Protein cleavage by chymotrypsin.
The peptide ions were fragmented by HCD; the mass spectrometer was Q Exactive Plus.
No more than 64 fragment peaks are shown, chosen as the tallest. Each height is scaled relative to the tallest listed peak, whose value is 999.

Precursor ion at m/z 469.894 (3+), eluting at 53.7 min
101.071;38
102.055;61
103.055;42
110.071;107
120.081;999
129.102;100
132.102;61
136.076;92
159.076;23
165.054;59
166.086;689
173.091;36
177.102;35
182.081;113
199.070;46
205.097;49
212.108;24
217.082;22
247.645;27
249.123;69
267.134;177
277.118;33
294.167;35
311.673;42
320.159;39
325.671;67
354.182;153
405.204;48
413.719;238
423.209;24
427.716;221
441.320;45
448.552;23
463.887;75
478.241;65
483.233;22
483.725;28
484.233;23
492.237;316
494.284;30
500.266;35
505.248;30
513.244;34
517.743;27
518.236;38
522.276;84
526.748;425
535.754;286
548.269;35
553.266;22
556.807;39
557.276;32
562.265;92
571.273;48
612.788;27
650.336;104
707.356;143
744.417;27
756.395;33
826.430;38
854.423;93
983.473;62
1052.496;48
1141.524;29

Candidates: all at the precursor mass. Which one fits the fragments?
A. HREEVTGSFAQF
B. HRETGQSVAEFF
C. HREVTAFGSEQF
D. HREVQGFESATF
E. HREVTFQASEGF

Candidate D: HREVQGFESATF. The counts of b and y ions that match are 5 for A, 6 for B, 5 for C, 16 for D and 5 for E.

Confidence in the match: near certain
Explained peaks: imm Q = 101.071, imm E = 102.055, imm H = 110.071, imm F = 120.081, int. SA = 159.076, y1 = 166.086, int. AT = 173.091, int. GF-CO = 177.102, int. ES-H2O = 199.070, int. GF = 205.097, b3^2+ = 212.108, int. ES = 217.082, y2-H2O = 249.123, y2 = 267.134, int. FE = 277.118, b2 = 294.167, y3-H2O = 320.159, b5^2+ = 325.671, b6^2+ = 354.182, b3 = 423.209, b7^2+ = 427.716, p-H2O^3+ = 463.887, b8-H2O^2+ = 483.233, b8-NH3^2+ = 483.725, b8^2+ = 492.237, a4 = 494.284, b4-NH3 = 505.248, b4 = 522.276, b9-H2O^2+ = 526.748, b9^2+ = 535.754, b10-H2O^2+ = 562.265, b10^2+ = 571.273, b11-H2O^2+ = 612.788, b5 = 650.336, b6 = 707.356, a7 = 826.430, b7 = 854.423, b8 = 983.473, b9-H2O = 1052.496